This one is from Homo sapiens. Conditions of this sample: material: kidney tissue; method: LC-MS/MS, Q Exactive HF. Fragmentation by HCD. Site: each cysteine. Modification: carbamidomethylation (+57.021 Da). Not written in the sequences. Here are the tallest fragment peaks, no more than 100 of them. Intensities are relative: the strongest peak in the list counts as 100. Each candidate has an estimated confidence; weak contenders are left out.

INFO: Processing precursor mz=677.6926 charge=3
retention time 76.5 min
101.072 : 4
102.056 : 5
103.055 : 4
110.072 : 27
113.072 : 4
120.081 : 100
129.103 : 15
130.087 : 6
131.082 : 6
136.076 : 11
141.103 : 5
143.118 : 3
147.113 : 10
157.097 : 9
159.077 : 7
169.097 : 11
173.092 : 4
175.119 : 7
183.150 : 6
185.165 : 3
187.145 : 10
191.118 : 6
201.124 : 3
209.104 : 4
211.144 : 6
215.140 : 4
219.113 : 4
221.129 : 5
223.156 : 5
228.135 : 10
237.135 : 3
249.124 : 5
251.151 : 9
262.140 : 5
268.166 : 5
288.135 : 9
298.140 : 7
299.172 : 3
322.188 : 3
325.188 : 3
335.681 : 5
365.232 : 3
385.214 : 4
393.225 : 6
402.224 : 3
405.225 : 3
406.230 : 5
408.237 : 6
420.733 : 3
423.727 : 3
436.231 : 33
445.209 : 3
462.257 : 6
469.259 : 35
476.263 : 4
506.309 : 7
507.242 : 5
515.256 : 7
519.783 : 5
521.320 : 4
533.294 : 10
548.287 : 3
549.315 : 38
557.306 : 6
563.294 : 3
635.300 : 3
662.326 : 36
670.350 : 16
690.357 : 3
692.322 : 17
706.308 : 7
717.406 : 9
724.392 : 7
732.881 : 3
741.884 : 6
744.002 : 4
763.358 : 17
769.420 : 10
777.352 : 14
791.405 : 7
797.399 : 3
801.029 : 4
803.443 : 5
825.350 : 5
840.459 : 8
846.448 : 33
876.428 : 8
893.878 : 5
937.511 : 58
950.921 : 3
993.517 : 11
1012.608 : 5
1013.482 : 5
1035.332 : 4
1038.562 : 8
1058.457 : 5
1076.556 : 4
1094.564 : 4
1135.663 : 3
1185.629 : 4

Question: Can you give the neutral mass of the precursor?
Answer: It comes to 2030.056 Da, via (m/z − 1.00728) × 3.

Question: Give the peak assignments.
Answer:
- 102.056: imm(E)
- 110.072: imm(H)
- 120.081: imm(F)
- 129.103: a(1)
- 130.087: y(1)-NH3
- 131.082: int. AS-CO
- 141.103: int. PA-CO
- 147.113: y(1)
- 157.097: b(1)
- 159.077: int. AS
- 169.097: int. PA
- 183.150: int. LP-CO
- 201.124: int. SL
- 209.104: int. AH
- 211.144: int. LP
- 221.129: int. FT-CO
- 223.156: int. HL-CO
- 228.135: b(2)
- 237.135: int. VH
- 249.124: int. FT
- 251.151: int. HL
- 262.140: y(2)
- 268.166: int. PAV
- 298.140: int. PAE
- 299.172: b(3)
- 322.188: int. AHL
- 335.681: y(6)^2
- 385.214: y(7)^2
- 393.225: int. AAHL
- 405.225: int. PAVH
- 408.237: a(4)
- 420.733: y(8)^2
- 423.727: b(8)^2
- 436.231: b(4)
- 445.209: int. PAEF
- 462.257: y(4)
- 469.259: y(9)^2
- 476.263: int. PAVHA
- 519.783: y(10)^2
- 521.320: a(5)
- 533.294: y(5)
- 549.315: b(5)
- 563.294: int. PAVHAS
- 670.350: y(6)
- 717.406: b(7)
- 732.881: y(14)-H2O^2
- 741.884: y(14)^2
- 769.420: y(7)
- 840.459: y(8)
- 846.448: b(8)
- 937.511: y(9)
- 993.517: b(9)
- 1038.562: y(10)
- 1076.556: b(10)-H2O
- 1094.564: b(10)
- 1185.629: y(11)

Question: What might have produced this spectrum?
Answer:
  [Carbamyl]-LAAHLPAEFTPAVHASLDK (near certain, 99%)

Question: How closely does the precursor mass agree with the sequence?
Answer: m/z calculated: 677.6935. Resulting error: -1.3 ppm.

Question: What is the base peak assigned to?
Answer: At m/z 120.081: imm(F), corresponding to the immonium ion of phenylalanine.

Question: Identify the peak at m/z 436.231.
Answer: That's b(4) at m/z 436.231, in other words the first 4 residues (LAAH), charge 1+.

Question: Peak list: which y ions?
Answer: y1, y2, y4, y5, y6, y7, y8, y9, y10, y11 and y14.